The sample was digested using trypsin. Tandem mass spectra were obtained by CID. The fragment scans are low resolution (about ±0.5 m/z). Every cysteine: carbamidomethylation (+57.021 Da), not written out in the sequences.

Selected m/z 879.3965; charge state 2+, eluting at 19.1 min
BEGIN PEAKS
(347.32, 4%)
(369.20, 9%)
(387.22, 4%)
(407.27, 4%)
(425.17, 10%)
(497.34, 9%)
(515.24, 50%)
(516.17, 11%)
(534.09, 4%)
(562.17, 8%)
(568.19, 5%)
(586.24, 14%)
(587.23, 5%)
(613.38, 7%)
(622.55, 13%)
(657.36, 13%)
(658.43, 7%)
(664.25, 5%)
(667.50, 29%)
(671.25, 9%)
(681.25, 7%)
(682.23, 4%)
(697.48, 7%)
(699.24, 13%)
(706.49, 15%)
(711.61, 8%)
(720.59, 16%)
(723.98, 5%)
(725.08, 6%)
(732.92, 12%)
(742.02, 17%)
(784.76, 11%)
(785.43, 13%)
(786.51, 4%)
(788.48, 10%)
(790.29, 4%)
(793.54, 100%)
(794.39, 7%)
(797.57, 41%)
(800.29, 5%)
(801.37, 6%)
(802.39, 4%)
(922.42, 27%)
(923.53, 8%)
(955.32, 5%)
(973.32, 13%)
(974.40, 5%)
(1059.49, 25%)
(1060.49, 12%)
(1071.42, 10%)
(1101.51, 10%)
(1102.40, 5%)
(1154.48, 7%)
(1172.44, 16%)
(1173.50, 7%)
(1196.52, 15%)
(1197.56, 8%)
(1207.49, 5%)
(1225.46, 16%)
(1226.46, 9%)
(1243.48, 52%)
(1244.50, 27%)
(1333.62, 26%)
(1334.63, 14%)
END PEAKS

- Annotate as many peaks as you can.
  347.32 y3 | 515.24 y5 | 586.24 y6 | 657.36 y7 | 785.43 y8 | 922.42 y9 | 1059.49 y10 | 1196.52 y11 | 1333.62 y12 | 667.50 y12^2+ | 793.54 y14^2+ | 425.17 b4 | 562.17 b5 | 699.24 b6 | 973.32 b8 | 1101.51 b9 | 1172.44 b10 | 1243.48 b11 | 706.49 b13^2+ | 742.02 b14^2+ | 568.19 y6-H2O | 681.25 b6-H2O | 955.32 b8-H2O | 1154.48 b10-H2O | 1225.46 b11-H2O | 534.09 a5 | 671.25 a6 | 516.17 y5 M+1 | 587.23 y6 M+1 | 658.43 y7 M+1 | 786.51 y8 M+1 | 923.53 y9 M+1 | 974.40 b8 M+1 | 1060.49 y10 M+1 | 1102.40 b9 M+1 | 1173.50 b10 M+1 | 1197.56 y11 M+1 | 1244.50 b11 M+1 | 1334.63 y12 M+1

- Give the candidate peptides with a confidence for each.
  {"GDHDHHHHQAAPAAEK": "99%"}

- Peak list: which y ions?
  y3, y5, y6, y7, y8, y9, y10, y11, y12 and y14.

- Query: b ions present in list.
  b4, b5, b6, b8, b9, b10, b11, b13 and b14.